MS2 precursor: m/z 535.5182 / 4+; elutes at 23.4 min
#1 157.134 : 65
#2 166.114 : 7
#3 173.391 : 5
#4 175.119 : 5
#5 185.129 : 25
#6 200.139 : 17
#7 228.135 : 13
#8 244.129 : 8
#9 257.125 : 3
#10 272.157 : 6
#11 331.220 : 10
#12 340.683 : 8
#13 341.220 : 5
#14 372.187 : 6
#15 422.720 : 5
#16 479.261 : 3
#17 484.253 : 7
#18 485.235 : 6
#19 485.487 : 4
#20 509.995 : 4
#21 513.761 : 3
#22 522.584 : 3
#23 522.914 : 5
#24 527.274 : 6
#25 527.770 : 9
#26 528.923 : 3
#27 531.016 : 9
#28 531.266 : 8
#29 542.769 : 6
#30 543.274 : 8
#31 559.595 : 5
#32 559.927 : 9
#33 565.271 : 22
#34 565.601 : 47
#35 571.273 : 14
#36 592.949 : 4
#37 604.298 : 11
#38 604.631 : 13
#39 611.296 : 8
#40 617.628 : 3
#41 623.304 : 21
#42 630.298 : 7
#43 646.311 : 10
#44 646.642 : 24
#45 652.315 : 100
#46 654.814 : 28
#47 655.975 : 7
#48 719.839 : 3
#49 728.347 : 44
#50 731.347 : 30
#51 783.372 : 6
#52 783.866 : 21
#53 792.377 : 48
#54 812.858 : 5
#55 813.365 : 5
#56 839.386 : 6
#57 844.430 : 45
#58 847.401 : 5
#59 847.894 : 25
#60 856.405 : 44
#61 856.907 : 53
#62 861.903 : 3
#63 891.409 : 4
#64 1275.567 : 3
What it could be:
1) ALSGVQQFSHFQEHPDRR [confident, 99%]
Modified residues: none
Formula: C93H139N31O28
Share of listed intensity explained: 70%
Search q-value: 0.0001
From protein: ER-bound oxygenase mpaB/mpaB'/Rubber oxygenase catalytic domain-containing protein (FEAC_25090, A0A0D8FU16)
Measured neutral mass: 2138.044 Da
Annotation: y1 = 175.119, y2 = 331.220, y2^2+ = 166.114, y5^2+ = 340.683, y8^2+ = 542.769, y9^2+ = 611.296, y10^2+ = 654.814, y11^2+ = 728.347, y12^2+ = 792.377, y13^2+ = 856.405, y13^3+ = 571.273, y14^3+ = 604.298, y15^3+ = 623.304, y16^3+ = 652.315, b2 = 185.129, b3 = 272.157, b15^2+ = 847.401, b15^3+ = 565.271, y11-NH3^2+ = 719.839, y12-H2O^2+ = 783.372, y12-NH3^2+ = 783.866, y13-NH3^2+ = 847.894, a2 = 157.134, precursor-H2O^4+ = 531.016, precursor-NH3^4+ = 531.266, int. VQ-CO = 200.139, int. VQ = 228.135, int. SGV = 244.129, int. QQ = 257.125, int. SGVQ = 372.187, y8^2+ 13C = 543.274, y14^3+ 13C = 604.631, y13^2+ 13C = 856.907

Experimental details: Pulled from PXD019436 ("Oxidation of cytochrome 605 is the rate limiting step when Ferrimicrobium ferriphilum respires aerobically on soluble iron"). The sample was taken from Ferrimicrobium acidiphilum DSM 19497. Sample details: run type: fraction series; strain: DSM 19497; material: cells; fraction: basic reverse phase fraction 10. Cleaved with trypsin. Fragment spectra were generated by HCD and measured on Orbitrap Fusion.